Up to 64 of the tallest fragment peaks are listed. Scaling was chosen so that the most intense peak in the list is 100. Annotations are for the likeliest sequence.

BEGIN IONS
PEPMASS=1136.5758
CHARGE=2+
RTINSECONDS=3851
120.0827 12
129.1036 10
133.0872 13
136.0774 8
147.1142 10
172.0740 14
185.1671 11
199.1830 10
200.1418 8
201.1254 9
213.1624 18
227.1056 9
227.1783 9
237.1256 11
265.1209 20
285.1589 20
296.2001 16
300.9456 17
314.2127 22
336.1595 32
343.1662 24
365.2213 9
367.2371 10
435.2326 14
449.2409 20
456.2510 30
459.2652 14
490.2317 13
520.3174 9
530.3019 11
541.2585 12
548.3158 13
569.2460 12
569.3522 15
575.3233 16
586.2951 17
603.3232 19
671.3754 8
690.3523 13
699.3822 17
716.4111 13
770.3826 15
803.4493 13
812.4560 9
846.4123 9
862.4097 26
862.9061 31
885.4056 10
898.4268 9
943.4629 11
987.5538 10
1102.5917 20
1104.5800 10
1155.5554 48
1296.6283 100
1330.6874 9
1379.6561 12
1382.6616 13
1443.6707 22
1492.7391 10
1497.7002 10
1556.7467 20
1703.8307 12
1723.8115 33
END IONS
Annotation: 147.1142 is y1 | 365.2213 is y3 | 770.3826 is y6 | 885.4056 is y7 | 1296.6283 is y11 | 1443.6707 is y12 | 1556.7467 is y13 | 1703.8307 is y14 | 227.1783 is b2 | 456.2510 is b4 | 716.4111 is b6 | 129.1036 is y1-H2O | 200.1418 is y2-H2O | 201.1254 is y2-NH3 | 1379.6561 is y12-CH4SO | 699.3822 is b6-NH3 | 812.4560 is b7-NH3 | 199.1830 is a2 | 314.2127 is a3 | 1104.5800 is p-CH4SO²⁺ | 343.1662 is internal IDN | 120.0827 is Imm-F
First choice: IIDNLFLM[Oxidation]PSNIDFEEFAK
Confidence in the match: very strong
Also possible: none close
Mods: oxidation on M8; Chemical formula: C105H158N22O32S; Calculated mass: 2271.1133 Da; Precursor error: +10.4 ppm; Backbone bonds with an ion: 10 of 18; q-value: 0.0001; Protein: Replication-associated protein (C122C_0155, A0ABM9V4Y4); Location: 92-110; Organism: Leuconostoc gasicomitatum; Precursor neutral mass: 2271.137 Da; Order not shown by the fragments: D3-N4, P9-I12, F14-E16, F17-A18

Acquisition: Experimental condition: material: bacterial cells; medium: meat simulation medium; time: exponential growth phase. The proteins were cleaved with trypsin. Fragmentation: HCD; instrument: Q Exactive HF-X.